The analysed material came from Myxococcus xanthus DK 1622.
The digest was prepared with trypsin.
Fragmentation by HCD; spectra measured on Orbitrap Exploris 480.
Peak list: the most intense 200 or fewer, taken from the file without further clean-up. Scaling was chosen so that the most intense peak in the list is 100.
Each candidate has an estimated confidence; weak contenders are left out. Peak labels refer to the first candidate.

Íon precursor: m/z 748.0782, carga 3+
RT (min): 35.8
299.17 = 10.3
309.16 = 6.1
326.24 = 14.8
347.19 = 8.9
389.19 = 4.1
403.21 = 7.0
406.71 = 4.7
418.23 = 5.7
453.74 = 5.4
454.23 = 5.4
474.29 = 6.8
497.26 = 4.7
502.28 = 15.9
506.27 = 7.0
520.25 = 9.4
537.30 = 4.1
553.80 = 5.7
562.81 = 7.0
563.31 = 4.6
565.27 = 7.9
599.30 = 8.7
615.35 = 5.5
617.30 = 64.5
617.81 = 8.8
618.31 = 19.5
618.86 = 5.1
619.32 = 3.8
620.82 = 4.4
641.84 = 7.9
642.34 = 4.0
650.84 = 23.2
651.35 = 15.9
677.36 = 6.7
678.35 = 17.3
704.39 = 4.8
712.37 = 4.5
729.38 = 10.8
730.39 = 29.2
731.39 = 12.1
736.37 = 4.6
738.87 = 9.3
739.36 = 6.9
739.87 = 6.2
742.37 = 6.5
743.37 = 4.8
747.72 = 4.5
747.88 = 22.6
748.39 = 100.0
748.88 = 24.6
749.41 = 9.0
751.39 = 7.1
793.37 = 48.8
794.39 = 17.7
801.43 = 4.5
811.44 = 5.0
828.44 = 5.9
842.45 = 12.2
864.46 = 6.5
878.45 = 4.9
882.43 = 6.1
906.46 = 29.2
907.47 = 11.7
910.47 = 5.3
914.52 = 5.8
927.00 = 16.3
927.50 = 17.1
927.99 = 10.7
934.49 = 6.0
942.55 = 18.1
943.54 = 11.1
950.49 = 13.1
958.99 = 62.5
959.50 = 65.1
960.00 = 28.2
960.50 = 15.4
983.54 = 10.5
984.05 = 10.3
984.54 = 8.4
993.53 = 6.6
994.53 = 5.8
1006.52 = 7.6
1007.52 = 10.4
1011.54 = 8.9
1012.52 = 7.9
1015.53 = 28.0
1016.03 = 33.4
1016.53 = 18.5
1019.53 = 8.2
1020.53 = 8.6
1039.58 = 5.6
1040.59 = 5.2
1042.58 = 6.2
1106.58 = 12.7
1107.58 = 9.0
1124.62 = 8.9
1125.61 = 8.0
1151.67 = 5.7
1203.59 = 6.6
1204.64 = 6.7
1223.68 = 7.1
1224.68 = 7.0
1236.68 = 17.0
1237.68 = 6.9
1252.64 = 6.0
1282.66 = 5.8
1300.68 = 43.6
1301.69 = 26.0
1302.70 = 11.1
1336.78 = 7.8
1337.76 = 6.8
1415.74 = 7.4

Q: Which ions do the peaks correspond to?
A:
ion	m/z
y3 +AEK	347.19
y4 +A	418.23
y5 +M[Oxidation]	565.27
y6 +L	678.35
y7 +D	793.37
y8 +L	906.46
y8++	453.74
y9 +L	1019.53
y10 +S	1106.58
y10++	553.80
y12 +PP	1300.68
y12++	650.84
y17++	910.47
y18++ +P	958.99
y19++ +L	1015.53
y19+++	677.36
b3 +LVL	326.24
b9	942.55
b10 +P	1039.58
b12 +PS	1223.68
b13 +L	1336.78
y7-CH4SO	729.38
y10-CH4SO	1042.58
y12-CH4SO	1236.68
y12-H2O	1282.66
y12-H2O++	641.84
y18-CH4SO++	927.00
y18-NH3++	950.49
y19-CH4SO++	983.54
y19-H2O++	1006.52
int(PGPH)	389.19
int(PGPHL)	502.28
int(PGPHLD)	617.30
int(PGPHLD) iso1	618.31
y12-H2O++ iso1	642.34
y12++ iso1	651.35
y8 iso1	907.47
y18-CH4SO++ iso1	927.50
y18++ iso1	959.50
y18++ iso2	960.00
y18++ iso3	960.50
y19-CH4SO++ iso1	984.05
y19-CH4SO++ iso2	984.54
y19++ iso1	1016.03
y19++ iso2	1016.53
y9 iso1	1020.53
b10 iso1	1040.59
y10 iso1	1107.58
b12 iso1	1224.68
y12-CH4SO iso1	1237.68
y12 iso1	1301.69
y12 iso2	1302.70

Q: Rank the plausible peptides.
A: LVLPGPHLDPPSLLDLM[Oxidation]AAEK
Confidence in the match: 99%